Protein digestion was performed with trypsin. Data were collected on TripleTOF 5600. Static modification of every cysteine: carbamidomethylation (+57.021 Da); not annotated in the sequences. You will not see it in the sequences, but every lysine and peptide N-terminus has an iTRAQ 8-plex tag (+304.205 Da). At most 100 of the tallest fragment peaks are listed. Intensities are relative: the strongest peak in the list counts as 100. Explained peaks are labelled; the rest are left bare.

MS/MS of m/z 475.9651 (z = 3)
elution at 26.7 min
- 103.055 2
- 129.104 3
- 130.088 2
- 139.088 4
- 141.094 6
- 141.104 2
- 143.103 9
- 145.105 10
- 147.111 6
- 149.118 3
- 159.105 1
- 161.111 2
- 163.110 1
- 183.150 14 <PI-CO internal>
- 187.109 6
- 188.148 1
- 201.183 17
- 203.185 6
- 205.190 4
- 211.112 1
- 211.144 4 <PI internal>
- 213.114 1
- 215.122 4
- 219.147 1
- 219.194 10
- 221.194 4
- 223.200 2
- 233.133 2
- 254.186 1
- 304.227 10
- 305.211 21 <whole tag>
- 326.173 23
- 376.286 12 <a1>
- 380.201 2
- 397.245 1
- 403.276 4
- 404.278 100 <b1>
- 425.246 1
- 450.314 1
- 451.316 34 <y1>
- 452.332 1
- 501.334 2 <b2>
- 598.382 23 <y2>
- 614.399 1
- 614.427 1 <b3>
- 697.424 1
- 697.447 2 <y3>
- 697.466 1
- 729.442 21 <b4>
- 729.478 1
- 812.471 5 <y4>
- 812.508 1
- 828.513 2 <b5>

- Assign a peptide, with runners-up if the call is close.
  VPIDVFK (prob. 99%)

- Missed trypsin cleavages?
  No missed cleavages.

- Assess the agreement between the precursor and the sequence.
  The computed m/z is 475.9690; the error is therefore -8.3 ppm.

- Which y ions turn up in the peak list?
  y1, y2, y3 and y4.